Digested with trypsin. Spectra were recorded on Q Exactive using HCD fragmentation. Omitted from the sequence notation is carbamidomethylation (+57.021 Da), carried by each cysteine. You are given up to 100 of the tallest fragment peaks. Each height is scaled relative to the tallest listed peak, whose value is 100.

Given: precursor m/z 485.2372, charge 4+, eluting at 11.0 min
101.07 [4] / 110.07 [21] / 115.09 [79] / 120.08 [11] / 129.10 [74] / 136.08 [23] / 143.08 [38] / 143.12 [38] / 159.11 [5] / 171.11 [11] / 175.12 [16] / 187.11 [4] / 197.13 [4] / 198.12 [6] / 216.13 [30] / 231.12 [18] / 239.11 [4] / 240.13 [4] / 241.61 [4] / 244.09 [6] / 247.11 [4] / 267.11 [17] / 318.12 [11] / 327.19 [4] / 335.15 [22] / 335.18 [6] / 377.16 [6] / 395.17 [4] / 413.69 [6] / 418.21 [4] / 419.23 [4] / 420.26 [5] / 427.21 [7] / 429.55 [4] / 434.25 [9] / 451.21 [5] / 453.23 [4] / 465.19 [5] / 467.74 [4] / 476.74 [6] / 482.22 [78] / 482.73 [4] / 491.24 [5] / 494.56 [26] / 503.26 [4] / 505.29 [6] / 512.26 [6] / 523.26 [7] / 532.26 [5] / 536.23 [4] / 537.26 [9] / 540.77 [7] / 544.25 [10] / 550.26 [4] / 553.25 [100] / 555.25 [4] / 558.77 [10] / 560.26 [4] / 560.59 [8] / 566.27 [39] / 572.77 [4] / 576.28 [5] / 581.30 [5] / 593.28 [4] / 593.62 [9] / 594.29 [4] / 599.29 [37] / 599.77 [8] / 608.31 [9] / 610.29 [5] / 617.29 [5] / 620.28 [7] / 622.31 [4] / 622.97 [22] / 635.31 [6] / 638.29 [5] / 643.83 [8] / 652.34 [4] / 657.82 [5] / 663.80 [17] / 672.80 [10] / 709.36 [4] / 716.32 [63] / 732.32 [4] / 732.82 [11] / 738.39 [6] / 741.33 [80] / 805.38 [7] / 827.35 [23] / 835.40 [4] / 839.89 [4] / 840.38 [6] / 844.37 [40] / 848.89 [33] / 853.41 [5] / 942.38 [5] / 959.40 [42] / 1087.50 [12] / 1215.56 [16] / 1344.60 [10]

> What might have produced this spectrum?
* AAVSKHEQKDQYAFCR: near certain, 99%

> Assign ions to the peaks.
553.25 (y4), 741.33 (y11^2+), 115.09 (a2), 482.22 (y3), 716.32 (y5), 959.40 (y7), 844.37 (y6), 566.27 (y13^3+), 143.08 (b2), 143.12 (internal AV-CO), 599.29 (y14^3+), 848.89 (y13^2+), 216.13 (internal SK), 494.56 (y11^3+), 827.35 (y6-NH3), 136.08 (imm(Y)), 622.97 (y15^3+), 335.15 (y2), 110.07 (imm(H)), 267.11 (internal HE), 663.80 (y10-H2O^2+), 175.12 (y1), 1215.56 (y9), 1087.50 (y8), 120.08 (imm(F)), 171.11 (internal AV), 318.12 (y2-NH3), 732.82 (y11-NH3^2+), 672.80 (y10^2+), 544.25 (y8^2+), 1344.60 (y10), 537.26 (y12^3+), 599.77 (y9-NH3^2+), 523.26 (internal KHEQ), 805.38 (y12^2+), 840.38 (y13-NH3^2+), 244.09 (internal DQ), 198.12 (internal SK-H2O), 377.16 (internal HEQ-H2O), 159.11 (internal VS-CO), 942.38 (y7-NH3), 465.19 (y3-NH3), 187.11 (internal VS), 395.17 (internal HEQ), 239.11 (internal HE-CO), 101.07 (imm(Q)), 839.89 (y13-H2O^2+), 536.23 (y4-NH3), 732.32 (y11-H2O^2+), 241.61 (y3^2+)

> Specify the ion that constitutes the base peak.
mz=553.25; ion=y4; description=the last 4 residues (AFCR), charge 1+

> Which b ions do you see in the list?
b2.